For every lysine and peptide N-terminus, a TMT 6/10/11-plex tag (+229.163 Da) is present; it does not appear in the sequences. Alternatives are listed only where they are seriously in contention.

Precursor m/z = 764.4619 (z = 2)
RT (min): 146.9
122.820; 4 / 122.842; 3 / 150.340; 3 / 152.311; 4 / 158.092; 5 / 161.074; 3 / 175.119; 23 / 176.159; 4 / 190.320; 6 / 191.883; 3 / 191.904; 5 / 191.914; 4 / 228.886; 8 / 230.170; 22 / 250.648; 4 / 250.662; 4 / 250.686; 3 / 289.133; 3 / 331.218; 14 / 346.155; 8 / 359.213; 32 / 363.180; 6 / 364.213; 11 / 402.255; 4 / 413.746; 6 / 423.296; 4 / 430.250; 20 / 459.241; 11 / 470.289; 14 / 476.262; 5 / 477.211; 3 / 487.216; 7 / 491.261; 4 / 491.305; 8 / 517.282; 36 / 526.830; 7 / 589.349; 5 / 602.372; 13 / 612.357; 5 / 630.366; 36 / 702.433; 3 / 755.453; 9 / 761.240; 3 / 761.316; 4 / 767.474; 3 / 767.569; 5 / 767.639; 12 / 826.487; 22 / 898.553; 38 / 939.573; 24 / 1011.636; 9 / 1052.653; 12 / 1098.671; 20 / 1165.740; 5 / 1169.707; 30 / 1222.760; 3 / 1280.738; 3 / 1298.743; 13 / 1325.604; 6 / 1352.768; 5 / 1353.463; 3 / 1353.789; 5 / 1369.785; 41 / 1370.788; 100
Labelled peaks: 175.119: y1 +R | 363.180: y3 +GM | 476.262: y4 +L | 589.349: y5 +L | 702.433: y6 +L | 898.553: y8 +PV | 1011.636: y9 +L | 1098.671: y10 +S | 1169.707: y11 +A | 359.213: b1 +E | 430.250: b2 +A | 517.282: b3 +S | 630.366: b4 +L | 826.487: b6 +PV | 939.573: b7 +L | 1052.653: b8 +L | 1165.740: b9 +L | 1222.760: b10 +G | 1353.789: b11 +M | 158.092: y1-NH3 | 289.133: y2-NH3 | 346.155: y3-NH3 | 459.241: y4-NH3 | 612.357: b4-H2O | 331.218: a1 | 402.255: a2 | 602.372: a4 | 755.453: precursor-H2O(2+) | 423.296: internal-LPVL | 230.170: tag ion
ID: EASLPVLLLGMR
Confidence in the match: secure, 99%
Modifications: only the fixed ones
Calculated mass: 1526.9057 Da
Error: +2.3 ppm
From protein: Acetolactate synthase AlsS (CYJ91_14105, A0AAP8IYS6)
Residues: 205-216
Species: Lacticaseibacillus rhamnosus

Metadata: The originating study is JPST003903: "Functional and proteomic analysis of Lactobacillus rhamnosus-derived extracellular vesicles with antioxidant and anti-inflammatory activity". organism=Lacticaseibacillus rhamnosus. The sample: strain: BS-Pro-8 (KCTC 15876BP); material: bacterial vesicles (extracellular vesicles and cell-derived vesicles, pooled); method: TMT 6-plex, nano-LC C18, Orbitrap Exploris 480; tmt channels: extracellular vesicles and cell-derived vesicles. The sample was digested using trypsin. MS/MS fragmentation: HCD.